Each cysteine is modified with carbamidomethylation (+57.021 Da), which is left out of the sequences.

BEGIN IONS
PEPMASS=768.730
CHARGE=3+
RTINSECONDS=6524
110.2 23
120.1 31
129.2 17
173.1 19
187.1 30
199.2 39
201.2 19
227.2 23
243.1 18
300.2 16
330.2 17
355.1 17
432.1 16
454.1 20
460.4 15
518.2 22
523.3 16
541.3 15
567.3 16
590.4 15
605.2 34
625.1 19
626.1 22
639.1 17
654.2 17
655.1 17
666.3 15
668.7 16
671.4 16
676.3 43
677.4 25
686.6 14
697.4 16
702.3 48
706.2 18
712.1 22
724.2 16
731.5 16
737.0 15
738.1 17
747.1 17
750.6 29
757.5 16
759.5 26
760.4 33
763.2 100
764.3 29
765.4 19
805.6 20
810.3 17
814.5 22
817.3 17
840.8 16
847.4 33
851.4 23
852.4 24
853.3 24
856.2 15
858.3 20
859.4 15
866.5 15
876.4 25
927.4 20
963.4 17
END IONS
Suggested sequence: GSPLVLKDPSLFSSLSASSTSSH (99%)
Mods: none; Formula: C100H162N26O36; Explained intensity: 21%; Backbone bonds with an ion: 10 of 22; Protein match: Ankyrin repeat domain-containing protein 11 (Ankrd11, E9Q4F7); Residues: 504-526; Precursor neutral mass: 2303.168 Da; Residues whose order the peaks leave open: G1-L4, V5-L6, D8-S13, L15-S16, S19-T20, S22-H23
Labelled peaks:
imm. H 110.2
imm. F 120.1
y2 243.1
y3 330.2
b4 355.1
y5 518.2
b6 567.3
y6 605.2
b13(2+) 671.4
y7 676.3
y16(2+) 805.6
y9 876.4
y10 963.4

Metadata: Proteins were proteolysed with trypsin. Fragmentation was carried out by HCD. Low-resolution MS/MS; allow 0.5 m/z on fragment masses.